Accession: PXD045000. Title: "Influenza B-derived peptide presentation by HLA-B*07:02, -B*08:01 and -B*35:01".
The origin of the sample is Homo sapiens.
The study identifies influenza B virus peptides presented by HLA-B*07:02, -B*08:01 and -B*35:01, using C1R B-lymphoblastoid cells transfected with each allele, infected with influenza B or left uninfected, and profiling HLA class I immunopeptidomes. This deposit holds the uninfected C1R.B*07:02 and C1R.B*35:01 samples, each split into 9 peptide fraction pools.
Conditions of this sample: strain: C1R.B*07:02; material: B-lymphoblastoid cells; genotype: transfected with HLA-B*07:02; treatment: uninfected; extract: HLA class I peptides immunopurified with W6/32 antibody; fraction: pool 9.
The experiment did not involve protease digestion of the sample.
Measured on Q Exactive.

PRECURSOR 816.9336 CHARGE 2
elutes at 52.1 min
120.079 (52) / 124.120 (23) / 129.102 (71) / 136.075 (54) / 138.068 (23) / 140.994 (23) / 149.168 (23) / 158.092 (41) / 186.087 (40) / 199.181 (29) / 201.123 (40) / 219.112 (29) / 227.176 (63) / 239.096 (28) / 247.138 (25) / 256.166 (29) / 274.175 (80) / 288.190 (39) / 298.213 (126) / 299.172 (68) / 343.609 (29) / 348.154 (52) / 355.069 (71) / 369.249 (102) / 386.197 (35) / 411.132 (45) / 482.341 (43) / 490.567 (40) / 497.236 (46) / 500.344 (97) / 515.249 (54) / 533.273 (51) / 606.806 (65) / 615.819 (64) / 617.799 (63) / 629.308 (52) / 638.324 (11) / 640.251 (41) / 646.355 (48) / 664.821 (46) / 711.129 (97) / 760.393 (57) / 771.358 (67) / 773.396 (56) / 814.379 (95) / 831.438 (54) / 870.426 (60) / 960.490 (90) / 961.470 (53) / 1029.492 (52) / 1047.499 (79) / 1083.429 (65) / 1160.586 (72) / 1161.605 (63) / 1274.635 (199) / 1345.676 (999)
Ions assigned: b13 (1345.68), b12 (1274.64), b9 (960.49), b10 (1047.50), b11 (1160.59), int LNA (299.17), b7 (760.39), b8 (831.44), b10-H2O 2+ (515.25), b3 (348.15), b12-NH3 2+ (629.31), immonium F (120.08), b10-H2O (1029.49), b6 (646.36), b13-NH3 2+ (664.82), int AN-CO (158.09), int AN (186.09), int SL (201.12), y3 (288.19), b2 (219.11)
Plausible peptides:
* FAEKVANAESLNAIGV (confidence 0.99)
Modified residues: none
Monoisotopic mass: 1631.8519 Da
Protein match: Transferrin receptor protein 1 (TFRC, P02786)
Location: 264-279
Species: Homo sapiens
Observed mass: 1631.853 Da